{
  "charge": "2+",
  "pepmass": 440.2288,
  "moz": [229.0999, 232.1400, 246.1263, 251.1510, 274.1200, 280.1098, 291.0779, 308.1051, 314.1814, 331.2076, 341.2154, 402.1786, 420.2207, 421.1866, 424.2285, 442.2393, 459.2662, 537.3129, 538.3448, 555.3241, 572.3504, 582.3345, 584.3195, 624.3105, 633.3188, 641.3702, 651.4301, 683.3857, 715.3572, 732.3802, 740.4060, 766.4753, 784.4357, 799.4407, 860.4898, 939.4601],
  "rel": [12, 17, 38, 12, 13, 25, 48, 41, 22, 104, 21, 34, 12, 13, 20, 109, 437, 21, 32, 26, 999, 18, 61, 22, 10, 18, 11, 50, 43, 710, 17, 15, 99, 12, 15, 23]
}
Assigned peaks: 232.1400 y2; 246.1263 int. C(+57.02)I-CO; 274.1200 int. C(+57.02)I; 280.1098 a2; 308.1051 b2; 314.1814 y3-NH3; 331.2076 y3; 341.2154 int. IQV; 402.1786 int. C(+57.02)IQ; 421.1866 b3; 442.2393 y4-NH3; 459.2662 y4; 555.3241 y5-NH3; 572.3504 y5; 715.3572 y6-NH3; 732.3802 y6
Proposed sequence: FC(+57.02)IQVGR
Certainty: 0.99
Also possible: -
Mods: carbamidomethylation on C2 | Formula: C38H62N12O10S | Monoisotopic mass: 878.4433 Da | Cleavages seen: 5 of 6 | Measured neutral mass: 878.443 Da | Peptide ends: one end was not made by the enzyme | Stretches of unproven order: G6-R7

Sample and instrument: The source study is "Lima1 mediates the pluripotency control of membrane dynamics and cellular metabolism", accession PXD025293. Biological source: Mus musculus. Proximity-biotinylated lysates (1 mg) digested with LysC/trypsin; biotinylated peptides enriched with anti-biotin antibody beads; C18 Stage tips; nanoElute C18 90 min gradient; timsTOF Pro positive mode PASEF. The sample: treatment: proximity-dependent biotinylation of Lima1 interactors; extract: anti-biotin antibody enrichment of biotinylated peptides. Cleaved with trypsin. The spectra were recorded on timsTOF Pro. Note that fragments of known charge are reported as if singly charged.